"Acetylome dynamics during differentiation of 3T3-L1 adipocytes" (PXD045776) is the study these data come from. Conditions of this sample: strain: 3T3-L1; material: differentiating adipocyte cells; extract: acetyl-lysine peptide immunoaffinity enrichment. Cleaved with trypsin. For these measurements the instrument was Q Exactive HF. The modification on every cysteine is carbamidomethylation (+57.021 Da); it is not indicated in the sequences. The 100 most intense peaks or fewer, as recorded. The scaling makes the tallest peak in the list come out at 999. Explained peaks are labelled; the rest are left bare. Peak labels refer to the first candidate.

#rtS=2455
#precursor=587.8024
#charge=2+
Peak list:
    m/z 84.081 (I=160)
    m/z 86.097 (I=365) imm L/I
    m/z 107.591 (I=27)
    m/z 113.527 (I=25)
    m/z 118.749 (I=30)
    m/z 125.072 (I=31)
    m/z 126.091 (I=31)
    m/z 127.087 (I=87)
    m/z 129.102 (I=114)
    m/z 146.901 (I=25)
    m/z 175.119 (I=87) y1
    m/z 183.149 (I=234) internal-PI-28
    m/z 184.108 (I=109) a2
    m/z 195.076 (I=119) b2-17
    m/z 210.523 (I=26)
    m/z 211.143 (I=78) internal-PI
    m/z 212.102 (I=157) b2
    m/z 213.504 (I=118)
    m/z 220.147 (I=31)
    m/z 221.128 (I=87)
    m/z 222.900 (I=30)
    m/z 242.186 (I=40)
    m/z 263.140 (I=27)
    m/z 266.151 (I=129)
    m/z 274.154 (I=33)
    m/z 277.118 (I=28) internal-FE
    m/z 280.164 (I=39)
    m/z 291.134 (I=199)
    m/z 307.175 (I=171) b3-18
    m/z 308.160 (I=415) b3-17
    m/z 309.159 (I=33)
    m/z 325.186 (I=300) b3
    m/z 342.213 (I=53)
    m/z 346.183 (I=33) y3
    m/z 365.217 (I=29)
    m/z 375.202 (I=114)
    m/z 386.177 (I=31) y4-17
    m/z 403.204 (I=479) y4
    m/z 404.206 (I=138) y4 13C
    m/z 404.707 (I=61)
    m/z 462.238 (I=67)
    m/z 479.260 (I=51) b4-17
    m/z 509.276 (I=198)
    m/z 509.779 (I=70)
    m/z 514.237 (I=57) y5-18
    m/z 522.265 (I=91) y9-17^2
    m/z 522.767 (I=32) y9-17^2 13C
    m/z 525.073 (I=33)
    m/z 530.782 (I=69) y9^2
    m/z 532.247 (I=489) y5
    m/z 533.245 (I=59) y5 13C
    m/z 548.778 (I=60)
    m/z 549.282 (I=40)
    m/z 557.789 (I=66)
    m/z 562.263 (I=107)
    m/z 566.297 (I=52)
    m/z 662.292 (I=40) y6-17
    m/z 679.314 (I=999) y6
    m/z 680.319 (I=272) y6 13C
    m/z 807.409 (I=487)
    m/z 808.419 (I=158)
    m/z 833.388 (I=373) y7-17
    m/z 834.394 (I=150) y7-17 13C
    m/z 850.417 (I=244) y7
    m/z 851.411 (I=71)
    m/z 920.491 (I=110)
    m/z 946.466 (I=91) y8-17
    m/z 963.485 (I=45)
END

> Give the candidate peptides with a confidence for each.
NPIK[Carbamyl]FEGGNR
Estimated probability: 90%

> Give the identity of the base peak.
m/z 679.314 is y6: the last 6 residues (FEGGNR), charge 1+.

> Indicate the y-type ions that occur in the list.
y1, y3, y4, y5, y6, y7 and y9.

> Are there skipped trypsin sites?
Missed cleavages: none.